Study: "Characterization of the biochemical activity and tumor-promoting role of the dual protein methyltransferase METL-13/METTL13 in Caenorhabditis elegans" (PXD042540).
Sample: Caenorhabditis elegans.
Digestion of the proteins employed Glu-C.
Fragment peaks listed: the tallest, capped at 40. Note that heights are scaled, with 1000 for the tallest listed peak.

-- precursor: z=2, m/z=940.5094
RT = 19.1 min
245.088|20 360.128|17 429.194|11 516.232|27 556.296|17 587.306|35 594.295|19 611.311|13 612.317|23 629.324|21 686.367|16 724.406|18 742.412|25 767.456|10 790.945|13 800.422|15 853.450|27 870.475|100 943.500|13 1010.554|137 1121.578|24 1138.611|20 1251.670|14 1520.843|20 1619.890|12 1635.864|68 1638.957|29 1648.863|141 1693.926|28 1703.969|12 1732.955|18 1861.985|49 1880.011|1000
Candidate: SVNQSLLQPLNVKVDPE
Confidence: 99%
PTMs: none
Formula: C82H138N22O28
Monoisotopic mass: 1879.0051 Da
Matched intensity: 76%
Bond coverage: 9 of 16
Precursor neutral mass: 1879.004 Da
Order not shown by the fragments: S1-V2, N3-S5, P9-L10, K13-P16
Labelled peaks: 516.232 b5, 587.306 y5, 611.311 b6-H2O, 629.324 b6, 686.367 y6, 724.406 b7-H2O, 742.412 b7, 800.422 y7, 853.450 b8-NH3, 870.475 b8, 1010.554 y9, 1121.578 y10-NH3, 1138.611 y10, 1251.670 y11, 1693.926 y15, 1732.955 b16, 1880.011 precursor